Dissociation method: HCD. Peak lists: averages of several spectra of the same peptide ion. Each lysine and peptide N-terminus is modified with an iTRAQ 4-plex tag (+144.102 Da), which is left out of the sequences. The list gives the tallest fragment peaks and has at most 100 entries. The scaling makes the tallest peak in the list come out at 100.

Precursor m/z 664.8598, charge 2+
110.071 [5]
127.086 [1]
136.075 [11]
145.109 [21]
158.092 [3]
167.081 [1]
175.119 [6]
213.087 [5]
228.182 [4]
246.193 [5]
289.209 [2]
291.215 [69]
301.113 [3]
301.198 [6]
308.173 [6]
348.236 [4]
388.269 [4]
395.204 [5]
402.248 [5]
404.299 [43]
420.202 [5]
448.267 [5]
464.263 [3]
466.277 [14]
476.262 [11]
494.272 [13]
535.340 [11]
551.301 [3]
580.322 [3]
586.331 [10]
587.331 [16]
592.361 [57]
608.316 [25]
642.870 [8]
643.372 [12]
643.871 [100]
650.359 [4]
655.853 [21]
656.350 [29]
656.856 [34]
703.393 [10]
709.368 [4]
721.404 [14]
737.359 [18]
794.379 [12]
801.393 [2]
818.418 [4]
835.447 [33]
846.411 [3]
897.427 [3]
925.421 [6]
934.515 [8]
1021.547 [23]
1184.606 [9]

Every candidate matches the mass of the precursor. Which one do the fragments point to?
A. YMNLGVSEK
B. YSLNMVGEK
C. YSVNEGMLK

Choose C, YSVNEGMLK.

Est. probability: 99%
Peak labels: y1 291.22; y2 404.30; y3 535.34; y4 592.36; y5 721.40; y6 835.45; y7 934.52; y8 1021.55; b1 308.17; b2 395.20; b3 494.27; b4 608.32; b5 737.36; b6 794.38; b7 925.42; y5-H2O 703.39; y6-NH3 818.42; b3-H2O 476.26; a3 466.28; a4 580.32; a5 709.37; a7 897.43; precursor-H2O++ 655.85; precursor-NH3++ 656.35; int NEG 301.11; imm(Y) 136.08; cleaved tag 145.11; precursor-NH3++ isotope 656.86